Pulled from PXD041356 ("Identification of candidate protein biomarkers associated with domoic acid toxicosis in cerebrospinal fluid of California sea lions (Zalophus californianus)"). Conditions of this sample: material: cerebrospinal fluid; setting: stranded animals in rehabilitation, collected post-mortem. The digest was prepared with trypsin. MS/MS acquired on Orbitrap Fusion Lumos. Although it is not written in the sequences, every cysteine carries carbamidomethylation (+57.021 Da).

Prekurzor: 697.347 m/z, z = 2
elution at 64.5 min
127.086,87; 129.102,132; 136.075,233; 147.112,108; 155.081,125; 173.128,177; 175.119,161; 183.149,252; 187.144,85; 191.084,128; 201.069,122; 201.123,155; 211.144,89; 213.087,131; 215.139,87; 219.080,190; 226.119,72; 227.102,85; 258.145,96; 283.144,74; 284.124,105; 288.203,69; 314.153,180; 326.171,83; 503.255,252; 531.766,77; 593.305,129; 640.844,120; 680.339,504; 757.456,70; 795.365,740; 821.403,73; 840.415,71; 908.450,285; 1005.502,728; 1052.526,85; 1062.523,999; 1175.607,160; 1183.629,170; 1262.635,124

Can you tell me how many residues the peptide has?
13 residues in total.

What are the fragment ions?
175.119	y_1+ +R
593.305	y_5+
680.339	y_6+ +S
795.365	y_7+ +D
908.450	y_8+ +I
1005.502	y_9+ +P
503.255	y_9++
1062.523	y_10+ +G
531.766	y_10++
1175.607	y_11+ +L
1262.635	y_12+ +S
219.080	b_2+ +MS
201.069	b_2-H2O+
314.153	b_3-H2O+
191.084	a_2+
127.086	GP-CO internal
155.081	GP internal
173.128	SL-CO internal
183.149	PI-CO internal
201.123	SL internal
211.144	PI internal
258.145	SLG internal
326.171	PID internal

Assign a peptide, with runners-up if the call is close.
MSLGPIDSSMLSR (confidence 0.99)

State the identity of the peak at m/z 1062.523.
Peak m/z 1062.523 -> y_10+: the last 10 residues (GPIDSSMLSR), charge 1+.

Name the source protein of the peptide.
Monoglyceride lipase (MGLL, A0A6J2C5B6), residues 217 to 229.